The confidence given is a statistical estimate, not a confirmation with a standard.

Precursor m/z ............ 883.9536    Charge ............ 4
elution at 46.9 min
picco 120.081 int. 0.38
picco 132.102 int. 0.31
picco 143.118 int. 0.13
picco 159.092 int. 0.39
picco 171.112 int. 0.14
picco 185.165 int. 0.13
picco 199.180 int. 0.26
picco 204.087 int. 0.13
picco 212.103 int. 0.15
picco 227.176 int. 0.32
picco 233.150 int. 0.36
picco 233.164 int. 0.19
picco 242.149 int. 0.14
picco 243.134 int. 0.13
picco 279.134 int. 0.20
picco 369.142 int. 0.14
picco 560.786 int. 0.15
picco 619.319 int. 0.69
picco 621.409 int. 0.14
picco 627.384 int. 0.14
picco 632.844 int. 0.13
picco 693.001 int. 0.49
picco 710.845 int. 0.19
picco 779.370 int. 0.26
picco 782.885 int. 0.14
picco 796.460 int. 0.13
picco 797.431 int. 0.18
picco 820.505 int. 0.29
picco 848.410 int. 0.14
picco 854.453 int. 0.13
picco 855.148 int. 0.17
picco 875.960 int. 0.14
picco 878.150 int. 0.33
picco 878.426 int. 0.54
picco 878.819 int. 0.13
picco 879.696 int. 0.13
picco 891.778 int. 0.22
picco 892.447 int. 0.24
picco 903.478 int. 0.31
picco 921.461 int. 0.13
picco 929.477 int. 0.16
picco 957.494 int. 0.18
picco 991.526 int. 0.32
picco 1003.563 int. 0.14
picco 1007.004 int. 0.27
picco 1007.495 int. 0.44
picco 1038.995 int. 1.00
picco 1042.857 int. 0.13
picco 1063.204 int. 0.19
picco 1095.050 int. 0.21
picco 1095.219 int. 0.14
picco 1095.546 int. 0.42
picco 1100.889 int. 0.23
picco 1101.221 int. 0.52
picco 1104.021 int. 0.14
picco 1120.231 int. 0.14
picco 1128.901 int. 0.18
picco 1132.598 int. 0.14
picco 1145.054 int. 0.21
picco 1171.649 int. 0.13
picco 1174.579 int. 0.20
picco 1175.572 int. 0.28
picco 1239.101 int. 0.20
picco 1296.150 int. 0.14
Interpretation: LGEHNIDVLEGNEQFINAAKIITHPNFNGNTL, medium
Fragment assignments:
ion	m/z
y1	132.102
y2	233.150
b2	171.112
b7	779.370
b8	878.426
b9	991.526
b10^2+	560.786
b13^2+	710.845
b15^2+	848.410
b30^3+	1100.889
y15-NH3^2+	797.431
y16-NH3^2+	854.453
a2	143.118
prec-NH3^4+	879.696
immonium F	120.081
b30^3+ 13C	1101.221

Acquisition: Organism(s): Homo sapiens. The sample: strain: HEK293; material: immunoprecipitated FLAG-DVL3 gel band from cells; genotype: FLAG-DVL3 overexpression; extract: in-gel trypsin/chymotrypsin digest, unenriched; method: nanoLC-MS/MS DDA HCD, 65 min gradient. Digestion of the proteins employed trypsin. Acquired with HCD fragmentation.